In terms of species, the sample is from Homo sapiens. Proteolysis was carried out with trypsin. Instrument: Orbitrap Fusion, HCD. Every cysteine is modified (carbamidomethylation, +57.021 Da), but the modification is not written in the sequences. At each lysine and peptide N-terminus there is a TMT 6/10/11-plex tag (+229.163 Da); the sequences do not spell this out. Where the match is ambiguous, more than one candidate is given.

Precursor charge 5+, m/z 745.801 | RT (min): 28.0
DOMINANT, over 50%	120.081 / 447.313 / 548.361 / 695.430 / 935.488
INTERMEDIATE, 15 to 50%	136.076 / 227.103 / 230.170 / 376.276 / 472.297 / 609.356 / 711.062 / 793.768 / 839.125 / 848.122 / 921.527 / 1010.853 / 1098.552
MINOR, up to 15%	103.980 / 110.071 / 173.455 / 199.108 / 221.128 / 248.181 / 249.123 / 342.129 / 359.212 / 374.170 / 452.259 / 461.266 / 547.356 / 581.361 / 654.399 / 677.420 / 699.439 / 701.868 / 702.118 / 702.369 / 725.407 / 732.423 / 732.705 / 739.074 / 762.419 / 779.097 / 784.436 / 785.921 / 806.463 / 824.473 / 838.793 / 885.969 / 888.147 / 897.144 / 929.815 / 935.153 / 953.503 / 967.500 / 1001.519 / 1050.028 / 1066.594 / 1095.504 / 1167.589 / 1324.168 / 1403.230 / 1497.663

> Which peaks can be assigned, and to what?
110.071 H immonium, 120.081 F immonium, 136.076 Y immonium, 199.108 int. PE-CO, 221.128 int. TF-CO, 227.103 int. PE, 230.170 cleaved tag, 249.123 int. TF, 342.129 int. PED, 359.212 b1, 374.170 int. PEF, 376.276 y1, 447.313 y2, 452.259 y6-H2O 2+, 461.266 y6 2+, 472.297 b2, 548.361 y3, 581.361 a3, 609.356 b3, 654.399 b7 2+, 677.420 y4-H2O, 695.430 y4, 699.439 int. PPFK, 711.062 b15 3+, 793.768 b17 3+, 806.463 y5-H2O, 824.473 y5, 848.122 b18 3+, 897.144 b19 3+, 921.527 y6, 935.488 b20 3+, 1010.853 b22 3+

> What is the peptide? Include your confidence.
EIHPPFKPATGRPEDTFYFDPEFTAK (high)

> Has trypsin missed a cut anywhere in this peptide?
It has none.